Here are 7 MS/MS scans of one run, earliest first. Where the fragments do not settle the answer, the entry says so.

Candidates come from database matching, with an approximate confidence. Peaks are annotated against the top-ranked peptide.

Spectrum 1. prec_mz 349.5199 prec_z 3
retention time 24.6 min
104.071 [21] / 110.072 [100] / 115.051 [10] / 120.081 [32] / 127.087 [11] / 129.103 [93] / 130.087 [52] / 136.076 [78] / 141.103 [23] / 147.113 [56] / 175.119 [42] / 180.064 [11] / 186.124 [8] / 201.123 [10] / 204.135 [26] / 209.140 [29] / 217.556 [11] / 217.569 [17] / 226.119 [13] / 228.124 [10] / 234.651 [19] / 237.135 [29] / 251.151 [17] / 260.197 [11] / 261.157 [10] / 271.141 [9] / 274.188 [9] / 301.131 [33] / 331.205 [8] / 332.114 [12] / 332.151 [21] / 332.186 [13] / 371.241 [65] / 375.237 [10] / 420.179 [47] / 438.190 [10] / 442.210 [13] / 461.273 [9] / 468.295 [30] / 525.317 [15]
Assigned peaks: y1 at 175.119, y2 at 274.188, y3 at 371.241, y3^2 at 186.124, y4 at 468.295, y4^2 at 234.651, y5 at 525.317, imm Y at 136.076
Candidate: DK[+114.0429]YGPPVR at M+1 - 0.99
From protein: Serine/arginine-rich splicing factor 6 (SRSF6, Q13247)
Location: 100-107
Measured neutral mass: 1045.538 Da (M+1 peak)

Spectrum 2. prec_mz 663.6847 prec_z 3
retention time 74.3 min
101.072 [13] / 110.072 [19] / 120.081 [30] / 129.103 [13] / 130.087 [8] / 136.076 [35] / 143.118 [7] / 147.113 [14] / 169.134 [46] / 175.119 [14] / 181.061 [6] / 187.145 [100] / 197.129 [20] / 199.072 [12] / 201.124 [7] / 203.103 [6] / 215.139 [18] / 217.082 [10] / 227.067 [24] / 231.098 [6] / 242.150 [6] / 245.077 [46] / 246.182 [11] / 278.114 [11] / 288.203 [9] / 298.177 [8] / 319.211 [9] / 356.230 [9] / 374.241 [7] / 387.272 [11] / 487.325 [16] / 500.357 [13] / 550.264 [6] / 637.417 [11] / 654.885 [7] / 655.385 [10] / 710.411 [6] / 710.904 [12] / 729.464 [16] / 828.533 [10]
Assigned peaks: y1 at 147.113, y2 at 246.182, y3 at 374.241, y4 at 487.325, y5 at 729.464, y6 at 828.533, b2 at 245.077, y1-18 at 129.103, y1-17 at 130.087, y3-18 at 356.230, b2-18 at 227.067, a2 at 217.082, int PVT at 298.177, imm Q at 101.072, imm F at 120.081
Candidate: EDLPVTEDNFVK[+114.0429]LQVK at M+1 - 0.90
From protein: Quinone oxidoreductase-like protein 1 (CRYZL1, O95825)
Location: 23-38
Measured neutral mass: 1988.032 Da (M+1 peak)

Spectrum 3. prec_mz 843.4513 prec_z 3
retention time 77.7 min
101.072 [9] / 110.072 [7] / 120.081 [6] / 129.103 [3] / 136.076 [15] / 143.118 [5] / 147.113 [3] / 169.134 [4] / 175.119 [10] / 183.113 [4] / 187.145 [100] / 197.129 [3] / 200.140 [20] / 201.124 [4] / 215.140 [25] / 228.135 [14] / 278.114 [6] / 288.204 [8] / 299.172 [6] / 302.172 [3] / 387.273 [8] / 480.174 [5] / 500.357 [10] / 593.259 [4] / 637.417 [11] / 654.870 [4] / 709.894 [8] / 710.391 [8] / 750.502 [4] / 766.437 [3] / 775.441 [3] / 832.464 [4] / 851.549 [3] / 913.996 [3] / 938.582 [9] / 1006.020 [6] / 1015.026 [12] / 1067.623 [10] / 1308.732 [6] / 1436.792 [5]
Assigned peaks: none made
Candidate: no confident match
Measured neutral mass: 2527.332 Da

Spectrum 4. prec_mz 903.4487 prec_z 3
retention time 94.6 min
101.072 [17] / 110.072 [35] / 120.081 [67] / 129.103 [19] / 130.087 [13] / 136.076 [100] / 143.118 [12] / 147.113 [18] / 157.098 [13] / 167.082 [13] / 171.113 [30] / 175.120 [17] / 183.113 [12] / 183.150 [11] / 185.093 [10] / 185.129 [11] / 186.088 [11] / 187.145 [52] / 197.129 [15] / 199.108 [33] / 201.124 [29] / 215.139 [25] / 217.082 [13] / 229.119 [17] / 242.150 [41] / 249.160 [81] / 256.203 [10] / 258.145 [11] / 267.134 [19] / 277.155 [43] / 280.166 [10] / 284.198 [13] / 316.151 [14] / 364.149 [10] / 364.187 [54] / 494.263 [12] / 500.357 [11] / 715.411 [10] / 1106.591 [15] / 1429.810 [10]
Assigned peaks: y1 at 147.113, y4 at 494.263, y8 at 1106.591, y11 at 1429.810, y11^2 at 715.411, b2 at 277.155, y1-18 at 129.103, y1-17 at 130.087, y2-18 at 258.145, a2 at 249.160, int SEV at 316.151, int FSE at 364.149, imm Q at 101.072, imm F at 120.081, imm Y at 136.076
Candidate: LYFSEVYSDSSPLIEK[+114.0429]IQAFEK at M+1 - 0.60
Measured neutral mass: 2707.324 Da (M+1 peak)

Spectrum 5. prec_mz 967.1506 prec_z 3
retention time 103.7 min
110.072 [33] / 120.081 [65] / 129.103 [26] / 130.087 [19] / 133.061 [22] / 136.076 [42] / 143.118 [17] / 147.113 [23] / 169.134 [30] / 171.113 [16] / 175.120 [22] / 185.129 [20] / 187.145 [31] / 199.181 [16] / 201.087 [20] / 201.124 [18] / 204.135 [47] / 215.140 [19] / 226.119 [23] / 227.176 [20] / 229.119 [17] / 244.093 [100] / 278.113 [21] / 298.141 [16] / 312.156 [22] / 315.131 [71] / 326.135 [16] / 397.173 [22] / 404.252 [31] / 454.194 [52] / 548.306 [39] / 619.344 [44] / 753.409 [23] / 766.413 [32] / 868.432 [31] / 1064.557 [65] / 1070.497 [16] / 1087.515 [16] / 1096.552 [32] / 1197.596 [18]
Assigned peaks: y1 at 147.113, y2 at 204.135, y4 at 404.252, y6 at 548.306, y7 at 619.344, y8 at 766.413, y11 at 1096.552, y12 at 1197.596, b2 at 244.093, b3 at 315.131, b11 at 1087.515, y1-18 at 129.103, y1-17 at 130.087, b11-17 at 1070.497, int GI-28 at 143.118, int GI at 171.113, int IA at 185.129, int II-28 at 199.181, int AE at 201.087, int SL at 201.124, int II at 227.176, imm F at 120.081
Candidate: DQAFGNGNGIIIIAETSTGC[+57.0215]LFAGSSLGK at M+1 - 0.90
From protein: RNA 3'-terminal phosphate cyclase (RTCA, O00442)
Location: 237-265
Measured neutral mass: 2898.430 Da (M+1 peak)

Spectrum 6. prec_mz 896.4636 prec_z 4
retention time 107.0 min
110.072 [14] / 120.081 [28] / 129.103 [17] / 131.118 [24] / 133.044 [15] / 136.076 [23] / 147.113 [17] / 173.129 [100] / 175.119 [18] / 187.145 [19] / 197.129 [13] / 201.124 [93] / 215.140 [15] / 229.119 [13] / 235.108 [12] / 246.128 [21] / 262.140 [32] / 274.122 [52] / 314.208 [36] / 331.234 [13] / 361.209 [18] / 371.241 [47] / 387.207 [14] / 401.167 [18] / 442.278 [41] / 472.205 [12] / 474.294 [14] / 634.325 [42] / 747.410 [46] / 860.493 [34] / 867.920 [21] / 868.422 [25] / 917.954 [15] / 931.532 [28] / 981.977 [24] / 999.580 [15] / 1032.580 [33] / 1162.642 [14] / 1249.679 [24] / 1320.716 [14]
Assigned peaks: y1 at 147.113, y2 at 262.140, y3 at 361.209, y4 at 474.294, y5 at 634.325, y6 at 747.410, y7 at 860.493, y8 at 931.532, y9 at 1032.580, b2 at 201.124, b3 at 314.208, y1-18 at 129.103, a2 at 173.129, int IT-28 at 187.145, int IT-18 at 197.129, int IT at 215.140, int EV at 229.119, int IC[+57.0215]-28 at 246.128, int IC[+57.0215] at 274.122, int IIC[+57.0215] at 387.207, imm H at 110.072, imm C(cam) at 133.044, imm Y at 136.076
Candidate: SIIC[+57.0215]PGYNAVLHIHTC[+57.0215]IEEVEITALIC[+57.0215]LVDK at M+2 - 0.85
From protein: Eukaryotic peptide chain release factor GTP-binding subunit ERF3A (GSPT1, P15170)
Location: 404-434
Measured neutral mass: 3581.825 Da (M+2 peak)

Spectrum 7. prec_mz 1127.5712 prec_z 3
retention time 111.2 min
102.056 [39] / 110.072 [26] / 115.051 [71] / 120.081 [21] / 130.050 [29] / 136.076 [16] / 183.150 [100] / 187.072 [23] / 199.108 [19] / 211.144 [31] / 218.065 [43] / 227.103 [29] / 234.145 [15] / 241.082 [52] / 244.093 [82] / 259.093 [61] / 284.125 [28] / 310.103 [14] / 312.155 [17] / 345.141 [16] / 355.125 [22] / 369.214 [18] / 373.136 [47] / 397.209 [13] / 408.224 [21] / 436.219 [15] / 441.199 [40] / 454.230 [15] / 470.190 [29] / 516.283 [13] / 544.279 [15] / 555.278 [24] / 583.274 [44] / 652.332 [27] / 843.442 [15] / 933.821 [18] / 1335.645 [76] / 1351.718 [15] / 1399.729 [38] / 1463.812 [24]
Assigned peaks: y2 at 234.145, y5 at 652.332, y11 at 1335.645, y24^2 at 1399.729, b2 at 115.051, b3 at 244.093, b4 at 373.136, b5 at 470.190, b6 at 583.274, b4-18 at 355.125, a4 at 345.141, a6 at 555.278, int PEG at 284.125, int LPEG at 397.209, int PEGLF at 544.279, imm E at 102.056, imm H at 110.072, imm F at 120.081
Candidate: GGEEPLPEGLFWLLVTGHIPTEEQVSW[+31.9898]LSK - 0.35
Measured neutral mass: 3379.692 Da

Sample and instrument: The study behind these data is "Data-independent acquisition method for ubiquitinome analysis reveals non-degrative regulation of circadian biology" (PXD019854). The material is from Homo sapiens. Conditions of this sample: strain: U2OS; material: cells; treatment: MG132 (proteasome inhibitor); dose: 10 µM; time: 4 h; medium: DMEM with 10% fetal bovine serum; extract: diGly (K-ε-GG) antibody enrichment; fraction: pool P2. Proteolysis was carried out with trypsin. MS instrument: Q Exactive | fragmentation: HCD.